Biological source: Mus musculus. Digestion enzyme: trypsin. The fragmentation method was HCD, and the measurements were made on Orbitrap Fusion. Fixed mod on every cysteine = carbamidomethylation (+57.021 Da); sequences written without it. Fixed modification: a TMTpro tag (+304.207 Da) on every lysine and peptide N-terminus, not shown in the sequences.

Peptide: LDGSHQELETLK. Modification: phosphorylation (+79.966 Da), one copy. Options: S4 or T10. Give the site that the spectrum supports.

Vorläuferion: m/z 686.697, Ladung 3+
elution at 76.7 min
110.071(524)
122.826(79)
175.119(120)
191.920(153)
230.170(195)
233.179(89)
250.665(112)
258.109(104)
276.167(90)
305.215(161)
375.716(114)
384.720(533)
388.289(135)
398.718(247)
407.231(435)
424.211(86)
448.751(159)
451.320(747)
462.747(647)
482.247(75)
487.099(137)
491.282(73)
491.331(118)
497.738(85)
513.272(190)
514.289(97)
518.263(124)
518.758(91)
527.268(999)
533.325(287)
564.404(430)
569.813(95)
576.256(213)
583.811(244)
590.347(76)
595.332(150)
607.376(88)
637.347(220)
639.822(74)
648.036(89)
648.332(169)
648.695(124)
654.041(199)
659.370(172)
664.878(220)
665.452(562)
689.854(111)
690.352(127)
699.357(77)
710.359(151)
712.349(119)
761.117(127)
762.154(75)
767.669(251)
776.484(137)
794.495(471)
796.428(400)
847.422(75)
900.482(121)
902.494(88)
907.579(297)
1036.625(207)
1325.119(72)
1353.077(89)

With the modification on S4 there is a fit to y3 at 665.452, y4 at 794.495 and y5 at 907.579; with it on T10 there is not. The site of modification is S4; the peptide is LDGS(+79.97)HQELETLK.

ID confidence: confident
Peak assignments: 110.071 H immonium; 258.109 int QE; 305.215 tag ion; 398.718 b5-H3PO4²⁺; 451.320 y1; 462.747 b6-H3PO4²⁺; 527.268 b7-H3PO4²⁺; 533.325 b2; 564.404 y2; 576.256 b7²⁺; 583.811 b8-H3PO4²⁺; 590.347 b3; 648.332 b9-H3PO4²⁺; 654.041 precursor-H3PO4³⁺; 659.370 b4-H3PO4; 665.452 y3; 776.484 y4-H2O; 794.495 y4; 796.428 b5-H3PO4; 907.579 y5; 1036.625 y6